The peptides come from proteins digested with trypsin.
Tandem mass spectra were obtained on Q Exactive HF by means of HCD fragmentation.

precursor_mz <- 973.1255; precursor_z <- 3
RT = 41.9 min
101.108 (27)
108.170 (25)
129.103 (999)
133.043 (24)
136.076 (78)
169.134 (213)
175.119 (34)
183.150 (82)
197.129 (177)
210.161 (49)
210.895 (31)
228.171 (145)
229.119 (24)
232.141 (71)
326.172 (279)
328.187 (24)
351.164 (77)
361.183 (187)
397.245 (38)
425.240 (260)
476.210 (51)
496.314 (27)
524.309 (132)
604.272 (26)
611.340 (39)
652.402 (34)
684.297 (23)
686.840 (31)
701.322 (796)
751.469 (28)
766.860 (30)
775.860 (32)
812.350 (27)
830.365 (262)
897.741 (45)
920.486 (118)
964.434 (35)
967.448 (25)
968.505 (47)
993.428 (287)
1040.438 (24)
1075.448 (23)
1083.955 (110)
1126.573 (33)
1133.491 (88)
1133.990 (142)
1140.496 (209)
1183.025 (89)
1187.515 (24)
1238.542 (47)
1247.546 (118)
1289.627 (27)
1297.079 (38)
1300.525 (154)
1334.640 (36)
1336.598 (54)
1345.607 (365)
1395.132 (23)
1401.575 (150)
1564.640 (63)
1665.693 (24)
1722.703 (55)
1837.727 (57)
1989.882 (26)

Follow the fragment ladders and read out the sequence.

Converting the precursor at m/z 973.1255 (3+) to neutral mass gives 2916.355 Da.

The y ions, taken from the C-terminus, build up from water plus a proton (19.018):
y1 175.119: +156.101 = R
y2 232.141: +57.022 = G
y3 361.183: +129.042 = E
y4 476.210: +115.027 = D
y5 604.272: +128.062 = Q
y6 701.322: +97.050 = P
y7 830.365: +129.043 = E
y8 993.428: +163.063 = Y
y9 1140.496: +147.068 = F
y10 1300.525: +160.029 = C(+57.02)
y11 1401.575: +101.050 = T
y12 1564.640: +163.065 = Y
y13 1665.693: +101.053 = T
y14 1722.703: +57.010 = G
y15 1837.727: +115.024 = D
Spacing between the final y ion and MH+: 1079.63 = an unassigned stretch

b-ion series, N-terminus onward, starting at 1.007 (a proton):
b2 228.171: +227.164 = possibly K + V (order not shown)
b 652.402: +424.231 = an unassigned stretch
b 751.469: +99.067 = V

From b 751.469, y 1837.727 and the neutral mass: 329.17 = an unassigned stretch

Sequence with mass gaps: [gap 227.164][gap 424.231]V[gap 329.17]DGTYTC[+57.0215]FYEPQDEGR.

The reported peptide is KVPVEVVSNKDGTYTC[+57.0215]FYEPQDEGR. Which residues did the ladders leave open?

KV accounts for the 227.164 gap (calc. 227.163).
PVEV accounts for the 424.231 gap (calc. 424.232).
SNK accounts for the 329.17 gap (calc. 329.170).
Whole peptide: calculated 2916.360 Da, measured 2916.355.

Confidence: 99%
Peak identities: y6 = 701.322, y23^2 = 1345.607, y8 = 993.428, internal-PVE = 326.172, y7 = 830.365, internal-VPVE = 425.240, internal-VP-CO = 169.134, y9 = 1140.496, y3 = 361.183, internal-VP = 197.129, y10 = 1300.525, y11 = 1401.575, b2 = 228.171, y19^2 isotope = 1133.990, internal-PVEVV = 524.309, y21^2 = 1247.546, y18^2 = 1083.955, y20^2 = 1183.025, y19^2 = 1133.491, imm. Y = 136.076, y6^2 = 351.164, y2 = 232.141, y12 = 1564.640, y15 = 1837.727, y14 = 1722.703, y23-H2O^2 = 1336.598, y4 = 476.210, b2-H2O = 210.161, y21-H2O^2 = 1238.542, internal-PVEVVS = 611.340, y22^2 = 1297.079, b6 = 652.402, y1 = 175.119, b7 = 751.469, y7-H2O = 812.350, a1 = 101.108, y5 = 604.272, p-NH3^3 = 967.448, imm. C(cam) = 133.043, y13 = 1665.693, y17^2 = 1040.438, internal-VEV = 328.187, internal-VE = 229.119, y18-NH3^2 = 1075.448, y6-NH3 = 684.297, y24^2 = 1395.132